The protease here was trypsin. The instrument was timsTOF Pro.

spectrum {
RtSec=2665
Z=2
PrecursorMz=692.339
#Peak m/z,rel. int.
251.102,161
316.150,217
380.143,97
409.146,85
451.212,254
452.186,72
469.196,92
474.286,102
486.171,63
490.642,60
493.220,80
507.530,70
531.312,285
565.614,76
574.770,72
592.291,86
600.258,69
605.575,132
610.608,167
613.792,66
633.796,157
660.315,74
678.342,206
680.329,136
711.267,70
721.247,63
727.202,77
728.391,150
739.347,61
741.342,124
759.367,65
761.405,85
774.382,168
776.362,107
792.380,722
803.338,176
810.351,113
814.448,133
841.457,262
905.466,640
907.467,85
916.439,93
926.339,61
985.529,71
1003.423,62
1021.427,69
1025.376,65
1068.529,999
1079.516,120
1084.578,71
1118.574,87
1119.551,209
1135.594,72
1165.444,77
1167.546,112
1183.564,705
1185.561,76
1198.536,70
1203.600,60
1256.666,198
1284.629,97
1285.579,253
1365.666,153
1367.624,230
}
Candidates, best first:
* VTDYINM[Oxidation]GDVIK, 0.99
Mods: oxidation on M7; Explained intensity: 48%; Backbone bonds with an ion: 8 of 11; Neutral mass: 1382.663 Da; Order taken from the database: D9-K12
Assigned peaks: 474.286 = y4; 531.312 = y5; 678.342 = y6; 792.380 = y7; 905.466 = y8; 1068.529 = y9; 1183.564 = y10; 1284.629 = y11; 316.150 = b3; 592.291 = b5; 728.391 = y7-CH4SO; 774.382 = y7-H2O; 1119.551 = y10-CH4SO; 633.796 = y11-H2O^2; 380.143 = TDY internal